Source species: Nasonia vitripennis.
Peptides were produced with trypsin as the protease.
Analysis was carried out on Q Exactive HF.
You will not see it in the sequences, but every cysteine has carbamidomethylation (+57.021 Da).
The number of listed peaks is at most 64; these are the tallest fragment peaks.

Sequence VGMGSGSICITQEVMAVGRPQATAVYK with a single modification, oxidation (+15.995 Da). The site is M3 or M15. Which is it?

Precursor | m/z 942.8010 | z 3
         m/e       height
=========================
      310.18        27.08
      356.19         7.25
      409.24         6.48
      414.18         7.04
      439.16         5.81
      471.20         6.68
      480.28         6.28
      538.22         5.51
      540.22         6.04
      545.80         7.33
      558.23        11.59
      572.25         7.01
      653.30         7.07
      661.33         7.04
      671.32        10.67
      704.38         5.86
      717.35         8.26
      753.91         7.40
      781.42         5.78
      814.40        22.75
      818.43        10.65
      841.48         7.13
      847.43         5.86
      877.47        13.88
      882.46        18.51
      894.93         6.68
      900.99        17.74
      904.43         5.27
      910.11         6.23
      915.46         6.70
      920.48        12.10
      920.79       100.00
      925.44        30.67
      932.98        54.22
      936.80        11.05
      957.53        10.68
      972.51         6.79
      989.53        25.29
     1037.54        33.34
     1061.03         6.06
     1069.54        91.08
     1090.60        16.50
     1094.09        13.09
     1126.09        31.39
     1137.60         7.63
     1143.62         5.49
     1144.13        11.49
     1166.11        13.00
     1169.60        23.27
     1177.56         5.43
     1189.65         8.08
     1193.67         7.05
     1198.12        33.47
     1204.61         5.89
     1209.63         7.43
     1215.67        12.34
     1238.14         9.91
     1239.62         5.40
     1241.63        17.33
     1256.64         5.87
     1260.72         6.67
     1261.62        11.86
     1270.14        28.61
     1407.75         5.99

Site assignment: M15 (VGMGSGSICITQEVM(+15.99)AVGRPQATAVYK). On the basis of y17++ at 932.98, y19++ at 1069.54 and y22++ at 1198.12, the site that fits is M15, not M3.

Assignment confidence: 99%
Peaks accounted for:
310.18: y2
409.24: y3
414.18: b5-H2O
471.20: b6-H2O
480.28: y4
545.80: y10++
558.23: b7-H2O
671.32: b8-H2O
704.38: y13++
753.91: y14++
818.43: y15++
877.47: y8
882.46: y16++
900.99: y17-CH4SO++
932.98: y17++
936.80: parent-H2O+++
957.53: y18-CH4SO++
989.53: y18++
1037.54: y19-CH4SO++
1061.03: y19-NH3++
1069.54: y19++
1090.60: y10
1094.09: y20-CH4SO++
1126.09: y20++
1137.60: y21-CH4SO++
1166.11: y22-CH4SO++
1169.60: y21++
1198.12: y22++
1209.63: y23-CH4SO++
1238.14: y24-CH4SO++
1241.63: y23++
1260.72: y12
1261.62: y24-NH3++
1270.14: y24++
1407.75: y13